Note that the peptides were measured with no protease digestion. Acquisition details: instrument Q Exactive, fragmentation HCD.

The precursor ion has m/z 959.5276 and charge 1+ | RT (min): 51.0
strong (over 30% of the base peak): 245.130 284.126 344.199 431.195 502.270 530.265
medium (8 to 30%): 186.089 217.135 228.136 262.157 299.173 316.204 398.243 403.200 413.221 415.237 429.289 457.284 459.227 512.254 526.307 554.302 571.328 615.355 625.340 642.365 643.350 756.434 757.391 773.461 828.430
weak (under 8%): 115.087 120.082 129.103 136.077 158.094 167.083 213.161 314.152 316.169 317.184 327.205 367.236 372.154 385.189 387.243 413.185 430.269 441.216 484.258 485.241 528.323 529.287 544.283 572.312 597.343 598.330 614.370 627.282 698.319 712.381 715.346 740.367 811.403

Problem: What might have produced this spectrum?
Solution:
- DAPFVINAI - 99%

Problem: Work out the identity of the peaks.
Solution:
| m/z | ion |
|---|---|
| 120.082 | F immonium |
| 284.126 | b3 |
| 299.173 | y3-18 |
| 316.169 | int. APF |
| 317.184 | y3 |
| 327.205 | int. VIN |
| 344.199 | int. PFV |
| 398.243 | int. VINA |
| 403.200 | a4 |
| 413.185 | b4-18 |
| 415.237 | int. APFV |
| 430.269 | y4 |
| 431.195 | b4 |
| 457.284 | int. PFVI |
| 502.270 | a5 |
| 512.254 | b5-18 |
| 530.265 | b5 |
| 571.328 | int. PFVIN |
| 615.355 | a6 |
| 625.340 | b6-18 |
| 642.365 | int. PFVINA |
| 643.350 | b6 |
| 740.367 | b7-17 |
| 756.434 | y7-17 |
| 757.391 | b7 |
| 773.461 | y7 |
| 811.403 | b8-17 |
| 828.430 | b8 |

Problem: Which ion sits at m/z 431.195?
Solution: For m/z 431.195, the assignment is b4: the first 4 residues (DAPF), charge 1+.

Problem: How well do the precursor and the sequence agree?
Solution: Error +8.3 ppm vs. calculated m/z 959.5197.